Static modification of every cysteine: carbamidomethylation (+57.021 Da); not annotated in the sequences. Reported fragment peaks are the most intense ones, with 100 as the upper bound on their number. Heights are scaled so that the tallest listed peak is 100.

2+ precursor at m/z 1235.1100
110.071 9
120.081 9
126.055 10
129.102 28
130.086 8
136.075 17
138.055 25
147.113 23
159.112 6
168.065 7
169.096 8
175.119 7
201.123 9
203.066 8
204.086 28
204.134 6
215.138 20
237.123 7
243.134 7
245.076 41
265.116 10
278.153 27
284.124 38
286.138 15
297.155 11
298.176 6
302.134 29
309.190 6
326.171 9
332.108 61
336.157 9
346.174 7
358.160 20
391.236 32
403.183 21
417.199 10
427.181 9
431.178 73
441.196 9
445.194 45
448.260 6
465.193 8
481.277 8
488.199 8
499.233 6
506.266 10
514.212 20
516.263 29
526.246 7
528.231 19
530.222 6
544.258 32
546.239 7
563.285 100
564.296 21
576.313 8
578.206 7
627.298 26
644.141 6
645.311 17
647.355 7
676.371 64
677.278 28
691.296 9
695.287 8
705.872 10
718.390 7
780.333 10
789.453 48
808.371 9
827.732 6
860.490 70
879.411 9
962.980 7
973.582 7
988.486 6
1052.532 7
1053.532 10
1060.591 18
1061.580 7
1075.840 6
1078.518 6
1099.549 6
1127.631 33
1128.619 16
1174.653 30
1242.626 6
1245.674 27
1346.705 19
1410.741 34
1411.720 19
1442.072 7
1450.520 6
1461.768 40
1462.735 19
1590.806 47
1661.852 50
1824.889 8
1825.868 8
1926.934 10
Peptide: VSDEITYAEDTANSIALLGDLMK, very high, 99%
Modified residues: none
Chemical formula: C106H173N25O40S
Precursor error: +2.5 ppm
Matched intensity: 66%
Protein: Cilia- and flagella-associated protein 69 (CFAP69, A5D8W1)
Protein's organism: Homo sapiens
Matched peaks: 147.113 -> y1, 278.153 -> y2, 391.236 -> y3, 506.266 -> y4, 563.285 -> y5, 676.371 -> y6, 789.453 -> y7, 860.490 -> y8, 973.582 -> y9, 1060.591 -> y10, 1174.653 -> y11, 1245.674 -> y12, 1461.768 -> y14, 1590.806 -> y15, 1661.852 -> y16, 1824.889 -> y17, 302.134 -> b3, 431.178 -> b4, 544.258 -> b5, 645.311 -> b6, 808.371 -> b7, 879.411 -> b8, 129.102 -> y1-H2O, 130.086 -> y1-NH3, 169.096 -> b2-H2O, 284.124 -> b3-H2O, 526.246 -> b5-H2O, 627.298 -> b6-H2O, 159.112 -> a2, 403.183 -> a4, 516.263 -> a5, 201.123 -> int(SI), 203.066 -> int(SD), 215.138 -> int(IT), 237.123 -> int(TY-CO), 243.134 -> int(EI), 245.076 -> int(DE), 265.116 -> int(TY), 286.138 -> int(LGD), 332.108 -> int(SDE), 336.157 -> int(TYA), 358.160 -> int(DEI), 445.194 -> int(SDEI), 136.075 -> imm Y

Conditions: Source species: Homo sapiens. The protease here was trypsin. How were the ions fragmented? By HCD.